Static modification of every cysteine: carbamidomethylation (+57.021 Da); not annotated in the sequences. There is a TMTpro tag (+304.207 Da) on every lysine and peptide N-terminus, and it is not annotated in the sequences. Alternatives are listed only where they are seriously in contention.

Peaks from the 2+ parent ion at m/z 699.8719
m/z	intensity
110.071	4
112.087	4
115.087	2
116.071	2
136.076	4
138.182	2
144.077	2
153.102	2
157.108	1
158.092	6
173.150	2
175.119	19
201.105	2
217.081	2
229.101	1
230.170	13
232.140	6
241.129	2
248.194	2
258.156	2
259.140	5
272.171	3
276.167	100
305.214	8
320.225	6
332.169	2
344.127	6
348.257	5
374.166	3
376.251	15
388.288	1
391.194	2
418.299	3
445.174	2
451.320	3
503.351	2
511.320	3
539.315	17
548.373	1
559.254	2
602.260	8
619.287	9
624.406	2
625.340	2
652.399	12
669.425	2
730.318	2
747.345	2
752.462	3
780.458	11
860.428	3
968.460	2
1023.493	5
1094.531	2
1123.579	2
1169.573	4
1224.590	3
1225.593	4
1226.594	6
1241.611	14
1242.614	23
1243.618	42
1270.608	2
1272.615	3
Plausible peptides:
1. AYLQPMDTR 0.99
Modifications: only the fixed ones | Theoretical neutral mass: 1397.7298 Da | Error: -0.4 ppm | Share of listed intensity explained: 61% | Protein's organism: Homo sapiens | Observed mass: 1397.729 Da | Residues whose order the peaks leave open: P5-M6
Interpreted peaks: {"112.087": "Imm-R-NH3", "136.076": "Imm-Y", "157.108": "y(1)-H2O", "158.092": "y(1)-NH3", "175.119": "y(1)", "201.105": "int. PM-CO", "217.081": "int. DT", "229.101": "int. PM", "258.156": "y(2)-H2O", "259.140": "y(2)-NH3", "276.167": "y(2)", "305.214": "intact tag", "344.127": "int. PMD", "348.257": "a(1)", "374.166": "y(3)-NH3", "376.251": "b(1)", "391.194": "y(3)", "445.174": "int. PMDT", "511.320": "a(2)", "539.315": "b(2)", "602.260": "y(5)-NH3", "619.287": "y(5)", "624.406": "a(3)", "652.399": "b(3)", "730.318": "y(6)-NH3", "747.345": "y(6)", "752.462": "a(4)", "780.458": "b(4)", "860.428": "y(7)", "1023.493": "y(8)", "1123.579": "b(7)"}

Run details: Organism(s): Homo sapiens. Digestion of the proteins employed trypsin. Fragmentation was carried out by HCD, with Orbitrap Exploris 480 as the instrument.